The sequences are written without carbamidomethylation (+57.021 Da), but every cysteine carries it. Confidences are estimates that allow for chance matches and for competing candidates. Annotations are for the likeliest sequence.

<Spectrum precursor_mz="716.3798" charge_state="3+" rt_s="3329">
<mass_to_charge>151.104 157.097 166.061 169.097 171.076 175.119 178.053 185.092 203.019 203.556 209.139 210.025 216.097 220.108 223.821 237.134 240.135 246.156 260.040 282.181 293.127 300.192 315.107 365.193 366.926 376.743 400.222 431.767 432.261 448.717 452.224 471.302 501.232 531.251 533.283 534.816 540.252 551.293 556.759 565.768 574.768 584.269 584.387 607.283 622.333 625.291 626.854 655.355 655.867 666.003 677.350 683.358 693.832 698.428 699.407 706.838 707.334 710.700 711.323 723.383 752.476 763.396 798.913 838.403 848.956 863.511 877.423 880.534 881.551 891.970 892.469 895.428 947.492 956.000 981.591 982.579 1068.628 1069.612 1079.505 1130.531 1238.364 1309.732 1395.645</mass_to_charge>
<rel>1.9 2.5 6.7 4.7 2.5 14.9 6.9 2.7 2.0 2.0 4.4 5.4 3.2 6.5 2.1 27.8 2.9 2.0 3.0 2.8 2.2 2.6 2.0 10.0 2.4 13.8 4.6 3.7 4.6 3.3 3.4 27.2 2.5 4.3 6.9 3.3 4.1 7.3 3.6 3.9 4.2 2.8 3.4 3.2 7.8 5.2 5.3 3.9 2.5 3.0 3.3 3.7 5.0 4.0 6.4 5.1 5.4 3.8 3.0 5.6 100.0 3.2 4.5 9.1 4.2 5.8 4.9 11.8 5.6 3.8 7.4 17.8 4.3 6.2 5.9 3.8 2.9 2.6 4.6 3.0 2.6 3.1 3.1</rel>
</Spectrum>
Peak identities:
175.119 → y1
246.156 → y2
471.302 → y4
584.387 → y5
752.476 → y7
376.743 → y7²⁺
880.534 → y8
981.591 → y9
1068.628 → y10
534.816 → y10²⁺
626.854 → y12²⁺
1309.732 → y13
655.355 → y13²⁺
763.396 → y15²⁺
798.913 → y16²⁺
891.970 → y18²⁺
956.000 → y19²⁺
683.358 → y20³⁺
237.134 → b2
365.193 → b3
452.224 → b4
551.293 → b5
622.333 → b6
723.383 → b7
838.403 → b8
895.428 → b9
1079.505 → b11
540.252 → b11²⁺
1395.645 → b14
863.511 → y8-NH3
432.261 → y8-NH3²⁺
947.492 → y19-NH3²⁺
533.283 → b5-H2O
877.423 → b9-H2O
531.251 → b11-H2O²⁺
574.768 → b12-H2O²⁺
625.291 → b13-H2O²⁺
209.139 → a2
710.700 → parent-NH3³⁺
157.097 → internal PS-CO
169.097 → internal PA
185.092 → internal PS
216.097 → internal QS
282.181 → internal PAL
501.232 → internal PSSTQ
892.469 → y18²⁺ 13C
Best candidate: VHQSVATDGPSSTQPALPKAR [0.99]
Modified residues: none
Chemical formula: C91H151N29O31
Error: +2.1 ppm
Share of listed intensity explained: 74%
Bonds covered: 17 of 20
Protein match: NADH dehydrogenase [ubiquinone] iron-sulfur protein 7, mitochondrial (NDUFS7, O75251)
Location: 30-50
Protein's organism: Homo sapiens
Precursor neutral mass: 2146.118 Da
Order not shown by the fragments: P10-S11, P15-A16, P18-K19

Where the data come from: Species listed for the study: Homo sapiens and Mus musculus. Protease used: trypsin. Instrument = Q Exactive.